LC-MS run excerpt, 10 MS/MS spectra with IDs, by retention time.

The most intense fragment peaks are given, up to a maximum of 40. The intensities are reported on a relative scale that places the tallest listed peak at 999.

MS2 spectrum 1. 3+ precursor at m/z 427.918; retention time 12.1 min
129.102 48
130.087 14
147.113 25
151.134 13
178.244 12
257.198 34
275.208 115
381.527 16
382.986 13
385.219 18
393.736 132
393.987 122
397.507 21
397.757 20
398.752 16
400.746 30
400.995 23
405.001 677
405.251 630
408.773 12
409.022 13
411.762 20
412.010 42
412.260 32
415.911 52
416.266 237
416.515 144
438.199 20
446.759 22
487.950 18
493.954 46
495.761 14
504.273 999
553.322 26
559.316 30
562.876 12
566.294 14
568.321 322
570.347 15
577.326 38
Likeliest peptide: RRSAVPPGADKK
Est. probability: 90%
Chemical formula: C54H96N20O16; Calculated monoisotopic mass: 1280.7313 Da; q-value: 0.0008; Protein: Small ribosomal subunit protein eS10 (RPS10, P46783); Location: 128-139
Annotated peaks:
147.113  y1+
275.208  y2+
570.347  b5+
446.759  b9++
504.273  b10++
568.321  b11++
129.102  y1-H2O+
130.087  y1-NH3+
257.198  y2-H2O+
553.322  b5-NH3+
495.761  b10-NH3++
559.316  b11-H2O++
438.199  int PPGAD
566.294  int PPGADK

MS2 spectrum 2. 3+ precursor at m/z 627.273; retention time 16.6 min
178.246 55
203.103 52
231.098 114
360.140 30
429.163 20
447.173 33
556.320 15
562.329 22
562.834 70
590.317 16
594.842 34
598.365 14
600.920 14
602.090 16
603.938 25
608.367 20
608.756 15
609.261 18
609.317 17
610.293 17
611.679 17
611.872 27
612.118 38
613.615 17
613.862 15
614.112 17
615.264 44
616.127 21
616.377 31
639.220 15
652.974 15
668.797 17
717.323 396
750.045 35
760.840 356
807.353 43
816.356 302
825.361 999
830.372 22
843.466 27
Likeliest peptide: TEESPASDEAGEKEAKSD
Est. probability: 90%
Chemical formula: C74H118N20O37; Calculated monoisotopic mass: 1878.7967 Da; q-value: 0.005; Protein: Non-histone chromosomal protein HMG-14 (HMGN1, P05114); Location: 83-100
Annotated peaks:
668.797  y13++
717.323  y14++
760.840  y15++
825.361  y16++
231.098  b2+
360.140  b3+
447.173  b4+
615.264  b6+
830.372  b16++
816.356  y16-H2O++
429.163  b4-H2O+
203.103  a2+

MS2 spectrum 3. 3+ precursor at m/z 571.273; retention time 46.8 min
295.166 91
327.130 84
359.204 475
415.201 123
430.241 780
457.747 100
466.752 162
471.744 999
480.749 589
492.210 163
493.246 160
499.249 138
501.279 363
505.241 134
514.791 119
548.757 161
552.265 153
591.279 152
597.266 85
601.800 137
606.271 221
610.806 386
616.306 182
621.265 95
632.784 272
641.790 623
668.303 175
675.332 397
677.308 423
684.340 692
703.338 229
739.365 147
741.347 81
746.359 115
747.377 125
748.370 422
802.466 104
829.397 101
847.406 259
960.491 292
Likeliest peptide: DTQFVRFDSDAASPR
Est. probability: 99%
Chemical formula: C73H110N22O26; Calculated monoisotopic mass: 1710.7962 Da; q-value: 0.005
Annotated peaks:
359.204  y3+
430.241  y4+
501.279  y5+
616.306  y6+
703.338  y7+
610.806  y11++
684.340  y12++
748.370  y13++
499.249  y13+++
492.210  b4+
591.279  b5+
747.377  b6+
505.241  b8++
548.757  b9++
606.271  b10++
641.790  b11++
677.308  b12++
552.265  y10-H2O++
601.800  y11-H2O++
675.332  y12-H2O++
739.365  y13-H2O++
327.130  b3-H2O+
597.266  b10-H2O++
632.784  b11-H2O++
668.303  b12-H2O++

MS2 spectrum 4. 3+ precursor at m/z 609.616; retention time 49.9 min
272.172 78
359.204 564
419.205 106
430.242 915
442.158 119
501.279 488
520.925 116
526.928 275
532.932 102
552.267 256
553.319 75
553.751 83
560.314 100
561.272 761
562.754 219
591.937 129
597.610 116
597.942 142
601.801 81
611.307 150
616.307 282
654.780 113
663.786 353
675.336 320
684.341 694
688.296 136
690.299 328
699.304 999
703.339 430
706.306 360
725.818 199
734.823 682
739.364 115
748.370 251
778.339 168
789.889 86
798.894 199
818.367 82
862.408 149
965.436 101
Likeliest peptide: DDTQFVRFDSDAASPR
Est. probability: 99%
Chemical formula: C77H115N23O29; Calculated monoisotopic mass: 1825.8231 Da; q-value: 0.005
Annotated peaks:
272.172  y2+
359.204  y3+
430.242  y4+
501.279  y5+
616.307  y6+
703.339  y7+
818.367  y8+
965.436  y9+
561.272  y10++
684.341  y12++
748.370  y13++
798.894  y14++
532.932  y14+++
706.306  b6+
862.408  b7+
562.754  b9++
663.786  b11++
699.304  b12++
734.823  b13++
778.339  b14++
552.267  y10-H2O++
601.801  y11-H2O++
675.336  y12-H2O++
739.364  y13-H2O++
789.889  y14-H2O++
442.158  b4-H2O+
688.296  b6-H2O+
553.751  b9-H2O++
654.780  b11-H2O++
690.299  b12-H2O++
725.818  b13-H2O++
419.205  int RFD

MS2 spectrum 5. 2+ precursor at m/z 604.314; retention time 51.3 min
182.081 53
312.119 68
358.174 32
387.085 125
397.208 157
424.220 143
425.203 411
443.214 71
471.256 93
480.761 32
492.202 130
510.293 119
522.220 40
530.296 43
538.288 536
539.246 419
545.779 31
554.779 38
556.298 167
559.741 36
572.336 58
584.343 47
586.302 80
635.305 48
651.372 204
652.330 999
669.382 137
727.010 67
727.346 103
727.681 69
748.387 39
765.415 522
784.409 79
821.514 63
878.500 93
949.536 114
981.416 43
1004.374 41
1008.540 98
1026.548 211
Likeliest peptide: EEALILDNKY
Est. probability: 99%
Chemical formula: C54H86N12O19; Calculated monoisotopic mass: 1206.6132 Da; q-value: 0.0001; Protein: Spectrin alpha chain, non-erythrocytic 1 (SPTAN1, Q13813); Location: 2273-2282
Annotated peaks:
182.081  y1+
424.220  y3+
539.246  y4+
652.330  y5+
765.415  y6+
878.500  y7+
949.536  y8+
443.214  b4+
556.298  b5+
669.382  b6+
784.409  b7+
1026.548  b9+
522.220  y4-NH3+
635.305  y5-NH3+
748.387  y6-NH3+
312.119  b3-H2O+
425.203  b4-H2O+
538.288  b5-H2O+
651.372  b6-H2O+
1008.540  b9-H2O+
358.174  int DNK
471.256  int LDNK

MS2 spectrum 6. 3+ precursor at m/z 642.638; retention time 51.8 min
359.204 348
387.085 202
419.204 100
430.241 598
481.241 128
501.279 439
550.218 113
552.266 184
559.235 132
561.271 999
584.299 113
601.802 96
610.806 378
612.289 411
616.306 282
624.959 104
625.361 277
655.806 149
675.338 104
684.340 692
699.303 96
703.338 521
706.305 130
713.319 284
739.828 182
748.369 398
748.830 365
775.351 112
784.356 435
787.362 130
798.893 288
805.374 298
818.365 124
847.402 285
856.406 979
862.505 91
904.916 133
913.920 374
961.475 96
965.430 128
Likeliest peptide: VDDTQFVRFDSDAASPR
Est. probability: 99%
Chemical formula: C82H124N24O30; Calculated monoisotopic mass: 1924.8915 Da; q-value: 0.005
Annotated peaks:
359.204  y3+
430.241  y4+
501.279  y5+
616.306  y6+
703.338  y7+
818.365  y8+
965.430  y9+
561.271  y10++
610.806  y11++
684.340  y12++
748.369  y13++
798.893  y14++
856.406  y15++
913.920  y16++
559.235  b5+
706.305  b6+
805.374  b7+
961.475  b8+
481.241  b8++
612.289  b10++
655.806  b11++
713.319  b12++
748.830  b13++
784.356  b14++
552.266  y10-H2O++
601.802  y11-H2O++
675.338  y12-H2O++
847.402  y15-H2O++
904.916  y16-H2O++
787.362  b7-H2O+
739.828  b13-H2O++
775.351  b14-H2O++
419.204  int RFD

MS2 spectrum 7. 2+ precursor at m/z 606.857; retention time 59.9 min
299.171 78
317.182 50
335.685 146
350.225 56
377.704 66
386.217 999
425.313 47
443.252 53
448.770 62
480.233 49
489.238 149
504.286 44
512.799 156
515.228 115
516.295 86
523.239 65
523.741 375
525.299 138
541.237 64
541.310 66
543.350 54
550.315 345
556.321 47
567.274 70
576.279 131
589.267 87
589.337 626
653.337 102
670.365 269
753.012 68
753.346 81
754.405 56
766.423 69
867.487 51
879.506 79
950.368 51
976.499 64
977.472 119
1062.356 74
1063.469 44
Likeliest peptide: RRLEDLIQGL
Est. probability: 85%
Chemical formula: C52H93N17O16; Calculated monoisotopic mass: 1211.6986 Da; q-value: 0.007; Protein: Plasmanylethanolamine desaturase 1 (PEDS1, A5PLL7); Location: 244-253
Annotated peaks:
317.182  y3+
543.350  y5+
670.365  b5+
335.685  b5++
448.770  b7++
512.799  b8++
541.310  b9++
299.171  y3-H2O+
653.337  b5-NH3+
766.423  b6-NH3+
879.506  b7-NH3+
504.286  b8-NH3++

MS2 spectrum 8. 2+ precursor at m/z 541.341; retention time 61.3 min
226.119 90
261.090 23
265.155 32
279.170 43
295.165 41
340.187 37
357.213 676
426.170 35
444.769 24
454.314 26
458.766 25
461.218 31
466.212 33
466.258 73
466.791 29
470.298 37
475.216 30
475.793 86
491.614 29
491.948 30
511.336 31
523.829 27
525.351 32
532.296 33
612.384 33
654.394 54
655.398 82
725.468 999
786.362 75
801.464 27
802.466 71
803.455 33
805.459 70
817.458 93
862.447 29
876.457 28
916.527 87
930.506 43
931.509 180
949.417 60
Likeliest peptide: RLLQTLPQL
Est. probability: 99%
Chemical formula: C49H88N14O13; Calculated monoisotopic mass: 1080.6655 Da; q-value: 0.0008; Protein: E3 ubiquitin-protein ligase UBR4 (UBR4, Q5T4S7); Location: 2980-2988
Annotated peaks:
357.213  y3+
470.298  y4+
511.336  b4+
612.384  b5+
725.468  b6+
475.793  b8++
340.187  y3-NH3+
466.791  b8-H2O++
226.119  int PQ
Another precursor seems to contribute: ARILAEFEM, charge 2, m/z 540.28; its peaks: y3+ 426.170, b4+ 454.314, b5+ 525.351, b6+ 654.394, b7+ 801.464, b8+ 930.506

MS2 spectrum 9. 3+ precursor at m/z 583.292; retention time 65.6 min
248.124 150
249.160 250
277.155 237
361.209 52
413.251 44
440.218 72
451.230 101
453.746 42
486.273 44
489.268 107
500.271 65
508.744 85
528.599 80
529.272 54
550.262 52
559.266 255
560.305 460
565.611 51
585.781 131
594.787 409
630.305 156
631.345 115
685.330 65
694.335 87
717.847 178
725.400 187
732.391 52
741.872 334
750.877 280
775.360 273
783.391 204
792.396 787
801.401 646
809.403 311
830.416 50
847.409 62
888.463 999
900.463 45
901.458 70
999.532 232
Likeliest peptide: DLRSWTAADTAAQITQ
Est. probability: 99%
Chemical formula: C74H118N22O27; Calculated monoisotopic mass: 1746.8537 Da; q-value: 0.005
Annotated peaks:
248.124  y2+
361.209  y3+
489.268  y4+
560.305  y5+
631.345  y6+
732.391  y7+
847.409  y8+
830.416  b7+
901.458  b8+
451.230  b8++
508.744  b9++
559.266  b10++
594.787  b11++
630.305  b12++
694.335  b13++
750.877  b14++
801.401  b15++
550.262  b10-H2O++
585.781  b11-H2O++
685.330  b13-H2O++
741.872  b14-H2O++
792.396  b15-H2O++

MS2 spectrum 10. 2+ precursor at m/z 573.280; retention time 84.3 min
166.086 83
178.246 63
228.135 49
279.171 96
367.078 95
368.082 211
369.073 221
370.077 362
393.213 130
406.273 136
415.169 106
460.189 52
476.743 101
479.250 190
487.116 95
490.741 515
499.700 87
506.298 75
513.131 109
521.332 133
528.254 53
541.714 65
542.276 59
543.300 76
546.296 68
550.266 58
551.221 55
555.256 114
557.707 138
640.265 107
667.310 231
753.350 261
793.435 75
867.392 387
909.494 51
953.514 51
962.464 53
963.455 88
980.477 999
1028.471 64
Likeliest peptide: IYM(+15.99)DTLNIF
Est. probability: 99%
Chemical formula: C53H80N10O16S; Calculated monoisotopic mass: 1144.5474 Da; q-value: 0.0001; Protein: Growth hormone-inducible transmembrane protein (GHITM, Q9H3K2); Location: 322-330
Annotated peaks:
166.086  y1+
279.171  y2+
393.213  y3+
506.298  y4+
640.265  b5+
753.350  b6+
867.392  b7+
980.477  b8+
962.464  b8-H2O+
963.455  b8-NH3+

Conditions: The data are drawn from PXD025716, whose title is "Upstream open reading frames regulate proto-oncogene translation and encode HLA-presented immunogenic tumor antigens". Sample source (organism): Homo sapiens. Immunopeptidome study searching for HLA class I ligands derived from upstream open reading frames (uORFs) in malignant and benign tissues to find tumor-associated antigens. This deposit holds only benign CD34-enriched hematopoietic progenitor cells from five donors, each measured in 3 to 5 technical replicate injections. Sample details: material: CD34-enriched hematopoietic progenitor cells from mobilized blood; clinical group: benign (no hematological malignancy); extract: HLA class I peptides (W6/32 immunoaffinity); method: nano-LC-MS/MS, Orbitrap Fusion Lumos, CID, positive. The peptides were not produced by a protease digestion step. The fragmentation method was CID.